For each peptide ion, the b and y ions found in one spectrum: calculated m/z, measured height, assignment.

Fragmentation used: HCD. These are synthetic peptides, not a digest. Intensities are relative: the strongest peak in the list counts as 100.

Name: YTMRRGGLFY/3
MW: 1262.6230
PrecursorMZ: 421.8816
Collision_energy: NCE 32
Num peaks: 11
182.081 100 y1
265.118 6 b2
329.150 5 y2
354.684 3 b5 2+
411.706 58 b7 2+
468.248 67 b8 2+
500.263 4 y8 2+
541.782 22 b9 2+
550.787 13 y9 2+
822.404 8 b7
935.488 11 b8

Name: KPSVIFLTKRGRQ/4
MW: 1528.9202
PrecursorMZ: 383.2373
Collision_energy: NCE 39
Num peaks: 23
147.076 16 y1
157.097 13 b3 2+
226.155 85 b2
249.152 1 y6 3+
263.173 1 b5 2+
286.847 1 y7 3+
303.178 4 y2
313.187 19 b3
322.701 11 y5 2+
335.870 1 y8 3+
360.199 23 y3
373.225 56 y6 2+
412.255 100 b4
429.767 89 y7 2+
503.301 98 y8 2+
525.340 22 b5
559.843 15 y9 2+
609.378 4 y10 2+
644.395 4 y5
652.893 9 y11 2+
672.408 2 b6
745.443 2 y6
1005.595 1 y8

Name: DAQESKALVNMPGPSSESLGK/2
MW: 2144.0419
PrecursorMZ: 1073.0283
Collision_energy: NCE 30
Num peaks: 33
147.113 2 y1
187.071 4 b2
204.134 13 y2
315.130 12 b3
317.218 7 y3
404.250 14 y4
444.173 17 b4
531.205 12 b5
533.293 5 y5
594.290 1 b11 2+
620.325 6 y6
659.299 7 b6
707.357 2 y7
730.337 29 b7
804.410 12 y8
807.930 6 y16 2+
843.421 25 b8
851.446 10 y17 2+
861.431 10 y9
915.967 4 y18 2+
942.489 17 b9
958.484 100 y10
979.996 3 y19 2+
1015.515 8 y20 2+
1056.532 8 b10
1089.525 19 y11
1187.573 15 b11
1203.567 26 y12
1284.625 2 b12
1302.636 14 y13
1341.647 2 b13
1415.720 7 y14
1486.757 5 y15

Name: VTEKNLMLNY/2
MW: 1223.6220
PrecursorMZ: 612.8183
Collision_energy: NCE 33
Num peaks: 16
182.081 83 y1
201.123 43 b2
296.124 80 y2
330.166 5 b3
343.198 3 b6 2+
408.718 5 b7 2+
409.208 8 y3
458.261 14 b4
572.304 30 b5
685.388 97 b6
816.428 100 b7
895.471 10 y7
929.512 41 b8
1024.513 10 y8
1043.555 9 b9
1125.561 9 y9

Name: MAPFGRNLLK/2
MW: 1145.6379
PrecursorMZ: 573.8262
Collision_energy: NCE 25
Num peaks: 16
147.113 9 y1
203.085 6 b2
260.197 2 y2
300.138 1 b3
424.261 1 y7 2+
444.231 2 b8 2+
472.787 100 y8 2+
500.773 2 b9 2+
508.306 10 y9 2+
660.329 1 b6
700.446 2 y6
847.515 2 y7
887.456 3 b8
944.568 13 y8
1000.540 8 b9
1015.605 1 y9

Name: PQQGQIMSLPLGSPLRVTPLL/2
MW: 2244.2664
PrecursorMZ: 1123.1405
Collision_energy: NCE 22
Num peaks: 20
342.239 17 y3
354.177 8 b3
539.257 8 b5
652.341 32 b6
783.382 20 b7
852.467 5 b16 2+
870.414 7 b8
902.001 5 b17 2+
908.593 20 y8
952.525 94 b18 2+
983.498 70 b9
995.625 6 y9
1010.585 16 y19 2+
1052.646 18 y10
1057.593 54 b20 2+
1193.635 11 b11
1262.783 100 y12
1337.688 6 b13
1462.899 15 y14
1593.940 14 y15

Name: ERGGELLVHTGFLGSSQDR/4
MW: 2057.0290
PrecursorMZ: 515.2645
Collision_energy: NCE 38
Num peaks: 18
175.119 87 y1
253.122 4 y4 2+
290.146 15 y2
400.194 3 b4
418.204 33 y3
496.270 38 b9 2+
505.237 51 y4
529.237 16 b5
546.793 22 b10 2+
575.304 51 b11 2+
592.269 34 y5
642.321 20 b6
648.838 33 b12 2+
649.290 70 y6
705.380 12 b13 2+
755.405 40 b7
854.473 100 b8
991.532 6 b9

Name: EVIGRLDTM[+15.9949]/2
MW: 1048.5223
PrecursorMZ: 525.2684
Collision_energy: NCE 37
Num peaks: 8
166.053 100 y1
229.118 10 b2
267.101 6 y2
555.325 12 b5
651.313 3 y5
708.334 28 y6
783.436 6 b7
821.419 26 y7

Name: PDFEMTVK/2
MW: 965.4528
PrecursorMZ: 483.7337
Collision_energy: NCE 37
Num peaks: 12
147.113 81 y1
213.087 100 b2
246.181 43 y2
347.229 51 y3
360.155 34 b3
478.269 44 y4
489.198 45 b4
607.312 24 y5
620.238 11 b5
721.286 3 b6
754.380 39 y6
869.407 63 y7

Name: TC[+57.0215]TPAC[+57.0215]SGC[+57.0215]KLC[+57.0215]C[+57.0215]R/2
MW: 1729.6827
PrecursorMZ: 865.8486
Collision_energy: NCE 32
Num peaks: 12
175.119 6 y1
262.086 24 b2
363.133 8 b3
495.180 7 y3
600.741 7 y9 2+
684.786 100 y11 2+
735.309 36 y12 2+
953.411 10 y7
1040.443 21 y8
1200.474 22 y9
1271.511 8 y10
1368.564 39 y11

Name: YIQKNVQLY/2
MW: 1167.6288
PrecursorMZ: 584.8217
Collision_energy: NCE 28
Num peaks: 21
182.081 97 y1
277.155 53 b2
295.165 100 y2
324.179 1 b5 2+
373.713 9 b6 2+
405.213 30 b3
423.224 9 y3
437.743 51 b7 2+
446.748 5 y7 2+
494.285 13 b8 2+
503.290 6 y8 2+
522.292 2 y4
533.308 5 b4
636.335 1 y5
647.351 11 b5
746.420 31 b6
764.430 24 y6
874.478 90 b7
892.489 56 y7
987.562 15 b8
1005.573 6 y8

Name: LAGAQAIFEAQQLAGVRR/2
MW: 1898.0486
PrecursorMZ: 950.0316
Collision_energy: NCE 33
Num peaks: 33
175.119 100 y1
185.128 19 b2
242.150 52 b3
313.187 49 b4
331.220 6 y2
441.246 48 b5
487.310 16 y4
499.796 46 y9 2+
512.283 84 b6
558.347 17 y5
564.318 8 y10 2+
625.367 39 b7
637.852 21 y11 2+
671.431 13 y6
694.394 26 y12 2+
729.912 24 y13 2+
772.435 7 b8
793.942 31 y14 2+
829.460 24 y15 2+
857.971 66 y16 2+
893.490 42 y17 2+
901.478 18 b9
927.548 22 y8
972.515 6 b10
998.585 72 y9
1100.573 22 b11
1127.628 18 y10
1228.632 7 b12
1274.696 50 y11
1341.716 4 b13
1387.781 13 y12
1458.818 6 y13
1724.944 18 b17

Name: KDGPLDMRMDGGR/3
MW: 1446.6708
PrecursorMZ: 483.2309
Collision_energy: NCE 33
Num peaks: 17
175.119 10 y1
232.140 1 y2
244.129 4 b2
289.162 23 y3
301.151 1 b3
398.203 1 b4
404.189 2 y4
411.689 100 y7 2+
457.232 1 b8 2+
469.203 4 y8 2+
525.745 3 y9 2+
535.229 5 y5
574.271 8 y10 2+
580.265 1 b10 2+
602.782 80 y11 2+
626.314 8 b6
660.295 54 y12 2+